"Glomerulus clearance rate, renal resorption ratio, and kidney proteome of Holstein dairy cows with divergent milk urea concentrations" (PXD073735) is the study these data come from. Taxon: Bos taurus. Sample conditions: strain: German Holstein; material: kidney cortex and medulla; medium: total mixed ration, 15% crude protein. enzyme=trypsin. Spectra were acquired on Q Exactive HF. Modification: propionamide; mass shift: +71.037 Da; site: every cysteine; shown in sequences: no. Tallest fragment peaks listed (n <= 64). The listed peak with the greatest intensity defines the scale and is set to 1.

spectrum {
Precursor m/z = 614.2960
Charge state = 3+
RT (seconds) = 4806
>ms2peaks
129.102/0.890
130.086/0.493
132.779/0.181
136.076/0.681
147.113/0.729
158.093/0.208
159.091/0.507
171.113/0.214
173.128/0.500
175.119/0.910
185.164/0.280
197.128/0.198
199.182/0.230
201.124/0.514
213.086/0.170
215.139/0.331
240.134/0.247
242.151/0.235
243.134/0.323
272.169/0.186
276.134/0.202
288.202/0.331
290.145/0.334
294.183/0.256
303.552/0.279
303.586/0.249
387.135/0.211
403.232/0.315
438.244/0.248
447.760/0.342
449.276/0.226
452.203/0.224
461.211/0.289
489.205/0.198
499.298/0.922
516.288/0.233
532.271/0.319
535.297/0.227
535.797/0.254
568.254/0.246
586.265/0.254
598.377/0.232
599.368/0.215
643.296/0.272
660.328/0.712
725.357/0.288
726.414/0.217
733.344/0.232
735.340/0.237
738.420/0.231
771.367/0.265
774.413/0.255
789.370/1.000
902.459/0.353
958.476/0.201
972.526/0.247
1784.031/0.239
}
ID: QM[Oxidation]QLSFTSLEQELDR
Confidence in the match: 99%
Mods: oxidation on M2 | Formula: C77H125N21O29S | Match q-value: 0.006 | Source protein: Kinectin 1 (KTN1, A0AAA9SFW6) | Residues: 1177-1191 | Observed mass: 1839.866 Da
Peak identities: 175.119 is y1; 290.145 is y2; 403.232 is y3; 532.271 is y4; 660.328 is y5; 789.370 is y6; 902.459 is y7; 158.093 is y1-NH3; 643.296 is y5-NH3; 771.367 is y6-H2O; 387.135 is b3-NH3; 586.265 is b5-H2O